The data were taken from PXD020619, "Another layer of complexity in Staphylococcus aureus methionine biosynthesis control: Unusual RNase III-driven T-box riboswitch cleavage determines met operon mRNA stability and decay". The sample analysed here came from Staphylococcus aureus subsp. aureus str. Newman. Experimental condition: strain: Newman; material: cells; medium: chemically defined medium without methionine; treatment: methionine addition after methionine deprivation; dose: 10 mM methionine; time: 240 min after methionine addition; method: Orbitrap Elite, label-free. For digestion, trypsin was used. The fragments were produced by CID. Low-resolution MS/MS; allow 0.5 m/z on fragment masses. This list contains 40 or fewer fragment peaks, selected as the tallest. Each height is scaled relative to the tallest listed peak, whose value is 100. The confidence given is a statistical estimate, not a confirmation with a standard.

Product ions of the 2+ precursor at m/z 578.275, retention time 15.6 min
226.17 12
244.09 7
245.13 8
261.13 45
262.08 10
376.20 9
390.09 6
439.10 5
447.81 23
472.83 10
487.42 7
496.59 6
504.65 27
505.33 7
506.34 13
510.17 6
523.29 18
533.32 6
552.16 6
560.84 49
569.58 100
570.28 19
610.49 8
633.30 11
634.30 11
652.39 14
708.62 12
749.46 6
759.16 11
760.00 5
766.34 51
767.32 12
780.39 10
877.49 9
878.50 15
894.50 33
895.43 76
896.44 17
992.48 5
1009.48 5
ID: FNKNEFDNK [secure, 99%]
PTMs: none
Cleavages seen: 7 of 8
Protein: tRNA pseudouridine synthase B (truB, A6QGH0)
Location: 261-269
Protein's organism: Staphylococcus aureus
Precursor neutral mass: 1154.535 Da
Order not shown by the fragments: F1-N2
Peaks accounted for: 245.13 b2-NH3, 261.13 y2, 376.20 y3, 390.09 b3, 447.81 y7^2, 523.29 y4, 569.58 prec-H2O^2, 633.30 b5, 652.39 y5, 749.46 y6-NH3, 766.34 y6, 767.32 y6+i, 780.39 b6, 877.49 b7-H2O or y7-NH3, 894.50 y7, 895.43 b7, 896.44 b7+i, 992.48 b8-NH3, 1009.48 b8